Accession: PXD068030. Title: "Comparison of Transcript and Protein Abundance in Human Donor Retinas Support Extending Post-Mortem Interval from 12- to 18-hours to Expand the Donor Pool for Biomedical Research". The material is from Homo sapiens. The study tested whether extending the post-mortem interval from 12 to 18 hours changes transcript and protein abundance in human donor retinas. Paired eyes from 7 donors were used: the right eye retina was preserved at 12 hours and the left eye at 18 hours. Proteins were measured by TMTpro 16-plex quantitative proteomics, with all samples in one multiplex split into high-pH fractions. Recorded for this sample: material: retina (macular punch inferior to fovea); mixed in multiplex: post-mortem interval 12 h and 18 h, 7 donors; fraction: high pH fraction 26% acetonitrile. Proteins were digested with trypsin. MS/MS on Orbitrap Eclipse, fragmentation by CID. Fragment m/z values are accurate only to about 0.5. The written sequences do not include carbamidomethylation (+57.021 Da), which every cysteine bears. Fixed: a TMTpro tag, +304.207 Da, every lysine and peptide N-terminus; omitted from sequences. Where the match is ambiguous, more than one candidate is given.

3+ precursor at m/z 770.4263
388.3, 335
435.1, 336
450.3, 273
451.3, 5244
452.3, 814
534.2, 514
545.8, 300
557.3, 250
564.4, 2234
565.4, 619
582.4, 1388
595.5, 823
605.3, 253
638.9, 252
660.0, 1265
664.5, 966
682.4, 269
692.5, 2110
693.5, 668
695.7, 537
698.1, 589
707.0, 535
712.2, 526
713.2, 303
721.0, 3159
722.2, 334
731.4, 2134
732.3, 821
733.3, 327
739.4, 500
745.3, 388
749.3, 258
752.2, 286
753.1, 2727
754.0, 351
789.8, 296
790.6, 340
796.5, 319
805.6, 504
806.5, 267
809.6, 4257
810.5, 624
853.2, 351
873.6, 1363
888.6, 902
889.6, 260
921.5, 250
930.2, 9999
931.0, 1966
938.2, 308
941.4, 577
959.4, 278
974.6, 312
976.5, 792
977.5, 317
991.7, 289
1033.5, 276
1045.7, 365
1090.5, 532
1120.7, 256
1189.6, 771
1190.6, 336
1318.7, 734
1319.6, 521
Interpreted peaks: b14^2+ = 930.2 | y1 = 451.3 | b12^2+ = 809.6 | b11^2+ = 753.1 | y2 = 564.4 | b4-H2O = 731.4 | y3 = 692.5 | b13^2+ = 873.6 | b10^2+ = 660.0 | b9^2+ = 595.5 | b4-H2O iso1 = 732.3 | y1 iso1 = 452.3 | b6 = 976.5 | b9 = 1189.6 | b10 = 1318.7 | y3 iso1 = 693.5 | y2 iso1 = 565.4 | b8 = 1090.5 | b10 iso1 = 1319.6 | y4 = 805.6 | b9 iso1 = 1190.6 | b6 iso1 = 977.5 | y5-NH3 = 974.6 | b8^2+ = 545.8 | y5 = 991.7 | b7 = 1033.5 | y4 iso1 = 806.5 | b4 = 749.3 | y6 = 1120.7 | y8^2+ = 638.9
ID: EGEENIGGVEWLQIK, probability 0.99
Monoisotopic mass: 2308.2560 Da; Error: +0.5 ppm; From protein: General transcription factor 3C polypeptide 6 (GTF3C6, Q969F1); Residues: 115-129; Taxon: Homo sapiens; Precursor neutral mass: 2308.257 Da; Order taken from the database: E1-E4, N5-I6